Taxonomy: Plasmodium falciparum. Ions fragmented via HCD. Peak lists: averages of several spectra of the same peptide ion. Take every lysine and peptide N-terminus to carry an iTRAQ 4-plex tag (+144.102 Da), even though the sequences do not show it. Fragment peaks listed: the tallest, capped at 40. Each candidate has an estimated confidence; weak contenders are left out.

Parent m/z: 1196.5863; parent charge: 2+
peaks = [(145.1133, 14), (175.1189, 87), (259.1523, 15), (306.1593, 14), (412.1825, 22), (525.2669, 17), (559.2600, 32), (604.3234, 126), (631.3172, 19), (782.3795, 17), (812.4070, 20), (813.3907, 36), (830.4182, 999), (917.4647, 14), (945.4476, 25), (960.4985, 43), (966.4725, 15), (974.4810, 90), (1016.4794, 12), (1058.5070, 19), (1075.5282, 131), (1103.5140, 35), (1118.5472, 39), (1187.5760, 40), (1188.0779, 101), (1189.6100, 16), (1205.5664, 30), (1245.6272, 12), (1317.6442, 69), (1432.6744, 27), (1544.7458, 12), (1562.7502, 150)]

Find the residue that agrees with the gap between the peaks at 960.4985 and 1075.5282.
That is a gap of 115.0297, so it matches aspartate (D) (residue mass 115.0269).

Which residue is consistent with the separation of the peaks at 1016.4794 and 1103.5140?
That is a gap of 87.0346, so it matches serine (S) (residue mass 87.0320).

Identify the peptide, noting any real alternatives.
1. NADNKEDLTSADPEGQIMR - confident

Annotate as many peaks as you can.
- y1, 175.1189
- b1, 259.1523
- y2, 306.1593
- int PEGQ, 412.1825
- int PEGQI, 525.2669
- b4, 559.2600
- y5, 604.3234
- int DNKE, 631.3172
- y7-H2O, 812.4070
- y7-NH3, 813.3907
- y7, 830.4182
- y15²⁺, 917.4647
- y8, 945.4476
- b6, 960.4985
- y16²⁺, 974.4810
- y9, 1016.4794
- b7-NH3, 1058.5070
- b7, 1075.5282
- y10, 1103.5140
- prec-H2O²⁺, 1187.5760
- prec-NH3²⁺, 1188.0779
- y12, 1317.6442
- y13, 1432.6744
- b12-H2O, 1544.7458
- b12, 1562.7502

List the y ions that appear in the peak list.
y1, y2, y5, y7, y8, y9, y10, y12, y13, y15 and y16.

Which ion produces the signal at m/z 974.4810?
You are looking at y16²⁺ at m/z 974.4810, which corresponds to the last 16 residues (NKEDLTSADPEGQIMR), charge 2+.